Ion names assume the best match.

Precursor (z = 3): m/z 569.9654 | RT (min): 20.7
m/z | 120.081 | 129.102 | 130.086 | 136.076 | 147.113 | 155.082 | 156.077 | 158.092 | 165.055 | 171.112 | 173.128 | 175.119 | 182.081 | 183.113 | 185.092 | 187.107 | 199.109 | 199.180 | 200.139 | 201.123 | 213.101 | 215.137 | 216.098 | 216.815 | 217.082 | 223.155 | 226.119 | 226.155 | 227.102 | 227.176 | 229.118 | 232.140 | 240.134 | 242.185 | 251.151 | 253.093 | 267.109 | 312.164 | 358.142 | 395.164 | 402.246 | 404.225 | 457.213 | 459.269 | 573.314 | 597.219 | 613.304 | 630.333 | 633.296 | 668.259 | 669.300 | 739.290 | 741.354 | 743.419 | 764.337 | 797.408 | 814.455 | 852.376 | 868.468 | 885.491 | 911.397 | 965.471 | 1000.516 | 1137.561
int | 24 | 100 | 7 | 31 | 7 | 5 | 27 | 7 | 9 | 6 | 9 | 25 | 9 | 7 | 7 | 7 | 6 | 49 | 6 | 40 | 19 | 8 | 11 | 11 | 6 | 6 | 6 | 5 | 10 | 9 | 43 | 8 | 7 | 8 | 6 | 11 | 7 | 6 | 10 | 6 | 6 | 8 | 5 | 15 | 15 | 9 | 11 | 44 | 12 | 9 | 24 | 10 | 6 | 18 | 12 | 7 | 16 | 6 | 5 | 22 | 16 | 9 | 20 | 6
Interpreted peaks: 158.092 -> y1-NH3, 175.119 -> y1, 199.180 -> a2, 227.176 -> b2, 232.140 -> y2, 402.246 -> y4, 459.269 -> y5, 573.314 -> y6, 613.304 -> y7-NH3, 630.333 -> y7, 741.354 -> y15^2, 743.419 -> y8, 814.455 -> y9, 868.468 -> y10-NH3, 885.491 -> y10, 965.471 -> b9, 1000.516 -> y11
Peptide: IISQEHDAALGNGGLGR
Confidence in the match: 99%
Other candidates: nothing close
Chemical formula: C71H118N24O25
Monoisotopic mass: 1706.8700 Da
Backbone bonds with an ion: 11 of 16
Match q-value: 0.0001
Order not shown by the fragments: S3-H6, G14-L15

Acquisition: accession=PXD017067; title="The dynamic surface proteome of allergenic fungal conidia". Sample conditions: organism: Alternaria alternata; material: resting conidia. Enzymatic digestion was performed using trypsin. Recorded on Q Exactive.